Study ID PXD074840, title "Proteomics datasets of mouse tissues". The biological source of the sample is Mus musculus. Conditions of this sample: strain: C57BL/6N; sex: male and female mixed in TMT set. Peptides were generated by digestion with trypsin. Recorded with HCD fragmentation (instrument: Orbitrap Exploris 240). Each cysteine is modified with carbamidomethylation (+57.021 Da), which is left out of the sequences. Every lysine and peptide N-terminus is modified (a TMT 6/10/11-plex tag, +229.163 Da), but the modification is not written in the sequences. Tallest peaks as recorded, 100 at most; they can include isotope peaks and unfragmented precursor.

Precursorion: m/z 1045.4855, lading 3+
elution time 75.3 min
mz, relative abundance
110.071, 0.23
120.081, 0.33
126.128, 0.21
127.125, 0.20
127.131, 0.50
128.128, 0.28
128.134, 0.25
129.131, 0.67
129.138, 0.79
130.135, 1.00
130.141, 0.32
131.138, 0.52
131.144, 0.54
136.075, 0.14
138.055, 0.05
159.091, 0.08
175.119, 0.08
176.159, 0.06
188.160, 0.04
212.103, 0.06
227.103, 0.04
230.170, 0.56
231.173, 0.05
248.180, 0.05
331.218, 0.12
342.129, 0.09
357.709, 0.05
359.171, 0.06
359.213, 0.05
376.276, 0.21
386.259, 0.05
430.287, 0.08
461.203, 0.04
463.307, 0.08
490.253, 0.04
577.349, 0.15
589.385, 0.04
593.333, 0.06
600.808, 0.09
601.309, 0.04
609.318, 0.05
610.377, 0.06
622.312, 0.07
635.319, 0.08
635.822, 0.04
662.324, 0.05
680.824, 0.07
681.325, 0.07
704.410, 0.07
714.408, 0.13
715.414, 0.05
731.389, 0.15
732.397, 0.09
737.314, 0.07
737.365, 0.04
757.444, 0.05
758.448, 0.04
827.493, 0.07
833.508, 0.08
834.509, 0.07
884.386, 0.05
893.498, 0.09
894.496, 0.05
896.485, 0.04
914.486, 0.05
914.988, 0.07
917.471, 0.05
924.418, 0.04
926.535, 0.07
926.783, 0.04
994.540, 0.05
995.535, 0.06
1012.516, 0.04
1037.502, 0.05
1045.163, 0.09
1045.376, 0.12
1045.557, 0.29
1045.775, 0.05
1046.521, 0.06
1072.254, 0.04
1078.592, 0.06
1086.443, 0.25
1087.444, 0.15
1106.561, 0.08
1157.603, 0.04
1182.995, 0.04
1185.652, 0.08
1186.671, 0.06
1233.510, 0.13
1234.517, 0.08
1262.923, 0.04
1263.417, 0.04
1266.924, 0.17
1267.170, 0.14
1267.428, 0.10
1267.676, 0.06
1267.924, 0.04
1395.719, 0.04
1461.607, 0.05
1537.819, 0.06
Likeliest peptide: EMSCFSDFPMPEDFPNFLHNSK
Assignment confidence: 0.99
Close rivals: none
Modified residues: only the fixed ones
Formula: C135[13C]8H206N30[15N]2O41S3
Bond coverage: 13 of 21
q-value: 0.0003
Protein match: Dimethylaniline monooxygenase [N-oxide-forming] 2 (Fmo2, Q8K2I3)
Residues: 65-86
Species: Mus musculus
Measured neutral mass: 3133.435 Da
Ion assignments: tag reporter (130.14), tag reporter (129.14), tag reporter (129.13), cleaved tag (230.17), tag reporter (131.14), tag reporter (131.14), tag reporter (127.13), imm. F (120.08), tag reporter (130.14), tag reporter (128.13), b7 (1086.44), tag reporter (128.13), imm. H (110.07), y1 (376.28), tag reporter (126.13), tag reporter (127.13), y3 (577.35), b7 M+1 (1087.44), y4 (714.41), b8 (1233.51), a1 (331.22), internal-PED (342.13), y8 (1185.65), b8 M+1 (1234.52), y2 (463.31), y5 (827.49), b4 (737.31), y8++ (593.33), internal-FPN (359.17), cleaved tag M+1 (231.17), b10 (1461.61), y4++ (357.71), b1 (359.21), b5 (884.39), y4 M+1 (715.41), internal-PNFLH (609.32), b2 (490.25)